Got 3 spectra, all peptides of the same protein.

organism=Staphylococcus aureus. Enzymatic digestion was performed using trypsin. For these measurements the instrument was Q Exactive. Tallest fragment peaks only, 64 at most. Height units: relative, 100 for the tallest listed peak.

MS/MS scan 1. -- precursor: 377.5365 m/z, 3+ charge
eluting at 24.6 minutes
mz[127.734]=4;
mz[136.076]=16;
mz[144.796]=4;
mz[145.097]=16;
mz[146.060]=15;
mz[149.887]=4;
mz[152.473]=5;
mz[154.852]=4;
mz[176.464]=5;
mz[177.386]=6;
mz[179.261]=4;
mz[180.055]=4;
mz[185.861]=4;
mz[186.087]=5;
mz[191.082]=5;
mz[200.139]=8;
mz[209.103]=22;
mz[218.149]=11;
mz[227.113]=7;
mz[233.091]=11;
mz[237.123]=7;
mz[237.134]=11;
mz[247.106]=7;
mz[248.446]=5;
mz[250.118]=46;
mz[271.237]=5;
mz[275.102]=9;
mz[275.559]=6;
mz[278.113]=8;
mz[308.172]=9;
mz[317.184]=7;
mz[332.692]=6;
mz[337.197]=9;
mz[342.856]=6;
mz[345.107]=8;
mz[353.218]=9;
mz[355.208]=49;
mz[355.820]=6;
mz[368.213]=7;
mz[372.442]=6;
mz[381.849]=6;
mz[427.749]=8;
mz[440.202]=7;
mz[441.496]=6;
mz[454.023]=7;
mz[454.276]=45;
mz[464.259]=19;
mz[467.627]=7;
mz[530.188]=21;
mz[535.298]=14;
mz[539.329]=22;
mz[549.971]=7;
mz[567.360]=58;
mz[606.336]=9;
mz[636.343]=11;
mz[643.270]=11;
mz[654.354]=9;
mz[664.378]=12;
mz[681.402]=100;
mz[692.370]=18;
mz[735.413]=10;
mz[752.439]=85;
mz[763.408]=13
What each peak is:
681.40  y6
752.44  y7
567.36  y5
355.21  y3
250.12  a2
454.28  y4
209.10  internal HA
464.26  internal NLVH
136.08  immonium Y
664.38  y6-NH3
218.15  y2
237.13  internal VH
735.41  y7-NH3
337.20  y3-H2O
308.17  internal VHA
200.14  y2-H2O
278.11  b2
368.21  y7-NH3^2
332.69  y6-NH3^2
186.09  internal AN
Putative peptide: NYTANLVHAK
Estimated probability: 99%
Other contenders: n/a

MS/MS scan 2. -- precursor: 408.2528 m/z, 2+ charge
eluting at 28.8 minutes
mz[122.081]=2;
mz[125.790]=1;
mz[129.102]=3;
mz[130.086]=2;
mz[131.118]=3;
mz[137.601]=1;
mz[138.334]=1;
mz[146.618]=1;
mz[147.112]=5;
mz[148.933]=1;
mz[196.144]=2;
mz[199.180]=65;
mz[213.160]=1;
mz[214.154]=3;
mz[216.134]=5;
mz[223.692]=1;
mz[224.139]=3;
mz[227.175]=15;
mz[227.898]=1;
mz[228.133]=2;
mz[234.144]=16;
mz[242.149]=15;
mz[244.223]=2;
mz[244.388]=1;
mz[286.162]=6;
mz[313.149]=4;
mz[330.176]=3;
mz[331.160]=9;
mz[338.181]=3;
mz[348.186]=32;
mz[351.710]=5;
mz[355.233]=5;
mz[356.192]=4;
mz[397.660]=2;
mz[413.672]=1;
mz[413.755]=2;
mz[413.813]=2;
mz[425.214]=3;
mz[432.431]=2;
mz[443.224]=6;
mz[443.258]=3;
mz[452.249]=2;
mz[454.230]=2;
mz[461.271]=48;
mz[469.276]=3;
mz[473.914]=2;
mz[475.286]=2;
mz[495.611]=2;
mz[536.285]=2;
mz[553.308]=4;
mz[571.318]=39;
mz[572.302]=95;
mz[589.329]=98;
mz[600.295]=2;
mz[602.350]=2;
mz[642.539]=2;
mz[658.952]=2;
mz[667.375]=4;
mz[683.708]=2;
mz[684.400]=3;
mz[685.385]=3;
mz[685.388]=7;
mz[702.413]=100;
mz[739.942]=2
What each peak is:
702.41  y6
589.33  y5
572.30  y5-NH3
199.18  a2
461.27  y4
571.32  y5-H2O
348.19  y3
234.14  y2
227.18  b2
242.15  internal LQ
331.16  y3-NH3
685.39  y6-NH3
443.22  internal QLNS
286.16  y5-H2O^2
355.23  b3
351.71  y6^2
147.11  y1
216.13  y2-H2O
356.19  internal QLN
443.26  y4-H2O
214.15  internal LQ-CO
129.10  y1-H2O
684.40  y6-H2O
469.28  internal LQLN
330.18  y3-H2O
228.13  internal LN
130.09  y1-NH3
Putative peptide: ILQLNSK
Estimated probability: 99%
Other contenders: n/a

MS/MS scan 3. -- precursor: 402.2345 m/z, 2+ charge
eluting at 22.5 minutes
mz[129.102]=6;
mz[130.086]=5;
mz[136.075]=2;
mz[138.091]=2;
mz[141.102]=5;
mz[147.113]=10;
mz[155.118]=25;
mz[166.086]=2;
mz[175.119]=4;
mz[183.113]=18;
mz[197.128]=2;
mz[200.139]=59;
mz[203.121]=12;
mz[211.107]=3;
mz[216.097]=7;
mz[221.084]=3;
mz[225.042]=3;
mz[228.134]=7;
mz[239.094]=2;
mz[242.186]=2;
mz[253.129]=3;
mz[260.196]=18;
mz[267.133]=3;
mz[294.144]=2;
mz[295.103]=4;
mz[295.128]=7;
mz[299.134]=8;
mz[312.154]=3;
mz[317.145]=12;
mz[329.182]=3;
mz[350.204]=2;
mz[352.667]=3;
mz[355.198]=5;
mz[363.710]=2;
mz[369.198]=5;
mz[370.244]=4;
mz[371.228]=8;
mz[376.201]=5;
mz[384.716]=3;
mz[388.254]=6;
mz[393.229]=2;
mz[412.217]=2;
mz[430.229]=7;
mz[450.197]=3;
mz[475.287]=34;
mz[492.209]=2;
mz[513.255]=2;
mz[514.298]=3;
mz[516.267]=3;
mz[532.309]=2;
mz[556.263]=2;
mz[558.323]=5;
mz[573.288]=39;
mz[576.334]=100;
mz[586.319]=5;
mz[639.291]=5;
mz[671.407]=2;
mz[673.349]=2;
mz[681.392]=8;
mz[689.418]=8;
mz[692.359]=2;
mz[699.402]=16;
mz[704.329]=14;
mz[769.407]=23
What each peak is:
576.33  y5
200.14  a2
475.29  y4
260.20  y2
317.15  internal TSQ
147.11  y1
689.42  y6
299.13  internal TSQ-H2O
371.23  y3-NH3
430.23  internal LTSQ
228.13  b2
216.10  internal SQ
129.10  y1-H2O
388.25  y3
558.32  y5-H2O
130.09  y1-NH3
370.24  y3-H2O
329.18  b3
211.11  b2-NH3
312.15  b3-NH3
393.23  p-H2O^2
242.19  y2-H2O
671.41  y6-H2O
Putative peptide: NLTSQIK
Estimated probability: 99%
Other contenders: n/a

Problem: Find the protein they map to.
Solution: Protein map (map, Q99QS1).

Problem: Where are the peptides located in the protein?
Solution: NLTSQIK (298-304), ILQLNSK (337-343), NYTANLVHAK (344-353).

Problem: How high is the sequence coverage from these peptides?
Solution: The peptides cover 24 of the 476 residues, i.e. 5%.